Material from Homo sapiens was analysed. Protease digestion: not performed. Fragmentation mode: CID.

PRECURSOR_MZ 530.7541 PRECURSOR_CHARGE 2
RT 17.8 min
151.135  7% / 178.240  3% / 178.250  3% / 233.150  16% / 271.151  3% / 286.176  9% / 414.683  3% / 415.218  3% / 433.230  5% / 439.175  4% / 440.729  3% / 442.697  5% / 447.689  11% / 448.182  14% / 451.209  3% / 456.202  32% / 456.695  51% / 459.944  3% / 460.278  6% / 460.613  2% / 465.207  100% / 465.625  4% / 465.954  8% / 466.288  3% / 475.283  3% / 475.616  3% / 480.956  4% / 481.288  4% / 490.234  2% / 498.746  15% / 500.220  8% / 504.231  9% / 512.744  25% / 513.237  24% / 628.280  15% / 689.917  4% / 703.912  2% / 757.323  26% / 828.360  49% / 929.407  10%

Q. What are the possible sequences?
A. NRNDQEATL
Conf.: 0.99
Alternative assignments: none close

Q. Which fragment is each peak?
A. 233.15 (y2) | 271.15 (b2) | 286.18 (y3-18) | 414.68 (b7^2) | 415.22 (y4-18) | 433.23 (y4) | 456.20 (b8-18^2) | 456.70 (b8-17^2) | 465.21 (b8^2) | 500.22 (b4) | 628.28 (b5) | 757.32 (b6) | 828.36 (b7) | 929.41 (b8)